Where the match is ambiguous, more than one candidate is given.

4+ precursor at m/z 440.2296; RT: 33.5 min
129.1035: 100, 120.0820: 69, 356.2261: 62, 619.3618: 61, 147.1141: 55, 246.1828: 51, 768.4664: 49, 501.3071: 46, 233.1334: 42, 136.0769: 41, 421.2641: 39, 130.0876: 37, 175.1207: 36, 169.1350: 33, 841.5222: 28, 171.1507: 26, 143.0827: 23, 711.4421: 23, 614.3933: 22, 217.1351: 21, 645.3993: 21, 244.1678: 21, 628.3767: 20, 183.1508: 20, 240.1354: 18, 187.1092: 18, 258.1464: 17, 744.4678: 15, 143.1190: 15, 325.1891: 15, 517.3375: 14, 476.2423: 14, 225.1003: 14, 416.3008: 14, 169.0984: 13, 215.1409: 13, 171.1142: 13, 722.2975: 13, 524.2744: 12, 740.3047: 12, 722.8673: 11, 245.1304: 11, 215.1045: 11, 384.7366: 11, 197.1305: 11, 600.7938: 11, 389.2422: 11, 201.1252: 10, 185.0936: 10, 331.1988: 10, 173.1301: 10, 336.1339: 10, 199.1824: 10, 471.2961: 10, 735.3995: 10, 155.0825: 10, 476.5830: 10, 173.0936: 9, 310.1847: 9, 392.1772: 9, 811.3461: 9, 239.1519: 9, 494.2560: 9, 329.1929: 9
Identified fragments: 147.1141 is y1+ +K, 246.1828 is y2+ +V, 524.2744 is y4+ +YD, 600.7938 is y9++, 722.8673 is y11++ +PF, 129.1035 is y1-H2O+, 130.0876 is y1-NH3+, 171.1507 is a2+, 120.0820 is F immonium, 136.0769 is Y immonium
Proposed peptide: VVDPFSKKDW(diox)YDVK, 35%
Measured neutral mass: 1756.889 Da

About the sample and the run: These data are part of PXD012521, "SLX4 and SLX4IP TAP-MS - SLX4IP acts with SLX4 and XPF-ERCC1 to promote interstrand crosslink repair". Sample organism: Homo sapiens. Streptavidin then S-protein bead tandem affinity purification from HEK293T lysates; SDS-PAGE, in-gel trypsin digestion; nanoLC (Reprosil C18, 75-min gradient) on Q Exactive Plus, data-dependent MS/MS. Experimental condition: strain: HEK293T; material: cells; genotype: stable expression of C-terminal SFB-tagged SLX4IP; treatment: untreated; extract: tandem affinity purification (streptavidin and S-protein beads). Protease: trypsin. MS2 fragmentation method: HCD.